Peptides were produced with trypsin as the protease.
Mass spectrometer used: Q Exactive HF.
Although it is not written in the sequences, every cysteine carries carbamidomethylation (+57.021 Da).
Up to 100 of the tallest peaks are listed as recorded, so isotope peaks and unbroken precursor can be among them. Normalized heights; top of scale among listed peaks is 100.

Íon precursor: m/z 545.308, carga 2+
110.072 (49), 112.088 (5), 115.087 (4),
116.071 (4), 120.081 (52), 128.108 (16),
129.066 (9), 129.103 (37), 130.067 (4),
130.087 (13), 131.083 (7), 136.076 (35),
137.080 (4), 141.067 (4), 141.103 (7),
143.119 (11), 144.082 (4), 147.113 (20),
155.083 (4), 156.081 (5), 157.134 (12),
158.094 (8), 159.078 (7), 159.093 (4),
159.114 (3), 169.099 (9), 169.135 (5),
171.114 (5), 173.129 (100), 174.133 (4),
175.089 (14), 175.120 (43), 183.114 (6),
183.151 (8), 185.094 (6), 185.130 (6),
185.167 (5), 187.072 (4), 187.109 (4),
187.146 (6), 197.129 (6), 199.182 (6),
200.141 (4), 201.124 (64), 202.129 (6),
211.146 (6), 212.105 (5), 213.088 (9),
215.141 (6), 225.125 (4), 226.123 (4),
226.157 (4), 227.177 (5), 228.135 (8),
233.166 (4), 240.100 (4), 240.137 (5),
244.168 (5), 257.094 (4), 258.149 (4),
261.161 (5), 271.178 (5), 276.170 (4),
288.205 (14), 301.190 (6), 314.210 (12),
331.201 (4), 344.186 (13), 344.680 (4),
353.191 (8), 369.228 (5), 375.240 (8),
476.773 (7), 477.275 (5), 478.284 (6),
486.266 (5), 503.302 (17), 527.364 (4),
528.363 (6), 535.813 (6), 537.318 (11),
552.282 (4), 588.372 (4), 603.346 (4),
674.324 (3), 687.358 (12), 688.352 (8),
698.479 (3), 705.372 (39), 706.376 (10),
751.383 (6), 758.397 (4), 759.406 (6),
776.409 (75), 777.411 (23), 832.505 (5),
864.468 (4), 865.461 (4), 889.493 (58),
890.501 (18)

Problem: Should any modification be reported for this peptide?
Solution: Yes. Reportable: oxidation on W5.

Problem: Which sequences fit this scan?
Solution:
1. SLLAW(+15.99)QSLR (90%)

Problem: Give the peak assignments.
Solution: 175.12 [y(1)], 288.21 [y(2)], 375.24 [y(3)], 503.30 [y(4)], 705.37 [y(5)], 353.19 [y(5)(2+)], 776.41 [y(6)], 889.49 [y(7)], 201.12 [b(2)], 314.21 [b(3)], 158.09 [y(1)-NH3], 271.18 [y(2)-NH3], 486.27 [y(4)-NH3], 687.36 [y(5)-H2O], 688.35 [y(5)-NH3], 344.19 [y(5)-H2O(2+)], 344.68 [y(5)-NH3(2+)], 758.40 [y(6)-H2O], 183.11 [b(2)-H2O], 173.13 [a(2)], 157.13 [internal LA-CO], 185.13 [internal LA], 199.18 [internal LL-CO], 227.18 [internal LL], 112.09 [immonium R-NH3], 159.09 [immonium W], 174.13 [a(2) iso1], 202.13 [b(2) iso1], 706.38 [y(5) iso1], 777.41 [y(6) iso1], 890.50 [y(7) iso1]

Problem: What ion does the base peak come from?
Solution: The signal at m/z 173.129 is annotated a(2): the first 2 residues (SL), charge 1+, minus CO.